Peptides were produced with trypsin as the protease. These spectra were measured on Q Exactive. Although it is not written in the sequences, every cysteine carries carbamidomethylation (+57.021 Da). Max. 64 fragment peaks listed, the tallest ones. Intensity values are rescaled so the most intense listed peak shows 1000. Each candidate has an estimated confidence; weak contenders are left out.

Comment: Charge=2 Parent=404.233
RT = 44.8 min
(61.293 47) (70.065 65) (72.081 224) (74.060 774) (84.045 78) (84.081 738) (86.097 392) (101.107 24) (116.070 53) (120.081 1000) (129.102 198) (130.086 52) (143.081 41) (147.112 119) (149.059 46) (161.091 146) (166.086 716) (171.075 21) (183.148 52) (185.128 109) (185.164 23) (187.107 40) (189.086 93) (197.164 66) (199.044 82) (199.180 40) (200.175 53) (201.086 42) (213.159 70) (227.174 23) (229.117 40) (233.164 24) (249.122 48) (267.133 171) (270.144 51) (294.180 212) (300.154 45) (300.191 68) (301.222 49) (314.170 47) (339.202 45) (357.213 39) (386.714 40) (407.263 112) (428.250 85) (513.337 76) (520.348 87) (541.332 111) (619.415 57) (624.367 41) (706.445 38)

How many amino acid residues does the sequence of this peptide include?
Residue count: 7.

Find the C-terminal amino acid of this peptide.
F = phenylalanine.

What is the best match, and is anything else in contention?
KVEALTF, probability 0.95

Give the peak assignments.
V immonium at 72.08, T immonium at 74.06, E-H2O immonium at 84.05, K-NH3 immonium at 84.08, L/I immonium at 86.10, a1 at 101.11, F immonium at 120.08, y1 at 166.09, internal AL at 185.13, a2 at 200.18, internal EA at 201.09, internal VE at 229.12, y2-H2O at 249.12, y2 at 267.13, internal VEA at 300.15, internal EAL at 314.17, b3-H2O at 339.20, b3 at 357.21, b4 at 428.25, a5 at 513.34, b5 at 541.33, b6-H2O at 624.37

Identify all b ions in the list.
b3, b4 and b5.